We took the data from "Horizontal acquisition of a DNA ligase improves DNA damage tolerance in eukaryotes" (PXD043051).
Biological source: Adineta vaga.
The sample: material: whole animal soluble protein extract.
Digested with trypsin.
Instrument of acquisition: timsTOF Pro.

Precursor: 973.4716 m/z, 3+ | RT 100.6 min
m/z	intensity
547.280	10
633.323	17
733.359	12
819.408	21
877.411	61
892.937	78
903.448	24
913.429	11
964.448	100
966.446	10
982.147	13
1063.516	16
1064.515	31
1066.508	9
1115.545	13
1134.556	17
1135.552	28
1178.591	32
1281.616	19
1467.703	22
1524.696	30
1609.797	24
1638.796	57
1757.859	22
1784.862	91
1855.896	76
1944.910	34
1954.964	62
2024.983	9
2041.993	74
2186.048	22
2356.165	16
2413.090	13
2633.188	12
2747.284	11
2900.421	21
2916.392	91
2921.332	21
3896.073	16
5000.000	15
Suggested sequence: GHSHFVSDVVISSDGLFAVSGSWDGSLR
Reliability: good, 90%
Close rivals: none
Mods: none; Precursor error: -2.2 ppm; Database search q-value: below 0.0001; Precursor neutral mass: 2917.393 Da; Order not fixed by the main ion series: G1-V9, V10-I11, S13-D14, G21-S22, D24-R28
Matched peaks: 547.280 y5; 733.359 y6; 877.411 y8; 964.448 y9; 1063.516 y10; 1134.556 y11; 1281.616 y12; 966.446 b9; 1178.591 b11; 633.323 b12^2; 1467.703 b14; 1524.696 b15; 819.408 b16^2; 1784.862 b17; 892.937 b17^2; 1855.896 b18; 1954.964 b19; 2041.993 b20; 2186.048 b22